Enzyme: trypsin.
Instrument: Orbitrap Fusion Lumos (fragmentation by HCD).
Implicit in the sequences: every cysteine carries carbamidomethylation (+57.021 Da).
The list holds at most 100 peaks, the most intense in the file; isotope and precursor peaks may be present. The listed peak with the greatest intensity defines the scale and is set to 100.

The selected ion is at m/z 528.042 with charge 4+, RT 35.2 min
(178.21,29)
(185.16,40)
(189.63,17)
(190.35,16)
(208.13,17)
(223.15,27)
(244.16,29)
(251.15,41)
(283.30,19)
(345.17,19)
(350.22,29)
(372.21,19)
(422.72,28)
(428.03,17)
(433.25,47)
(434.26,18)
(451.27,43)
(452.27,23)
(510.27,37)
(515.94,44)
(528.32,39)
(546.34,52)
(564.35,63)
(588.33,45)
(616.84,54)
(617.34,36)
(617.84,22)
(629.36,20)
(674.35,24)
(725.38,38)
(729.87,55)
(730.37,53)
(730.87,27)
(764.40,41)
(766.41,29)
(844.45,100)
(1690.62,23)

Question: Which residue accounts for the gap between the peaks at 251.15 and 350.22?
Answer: Subtraction gives 99.07, which matches the residue mass of valine (V) (99.07).

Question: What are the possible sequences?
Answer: HLVTLPTDGPVNVHTIGNPK, near certain

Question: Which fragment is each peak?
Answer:
564.35,b5
616.84,y12^2
546.34,b5-18
588.33,y11^2
515.94,y15^3
451.27,b4
251.15,b2
764.40,y15-18^2
617.34,y12^2 iso1
244.16,y2
766.41,y7
350.22,b3
223.15,a2
674.35,y13^2
452.27,b4 iso1
617.84,y12^2 iso2
629.36,y6

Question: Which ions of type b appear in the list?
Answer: b2, b3, b4 and b5.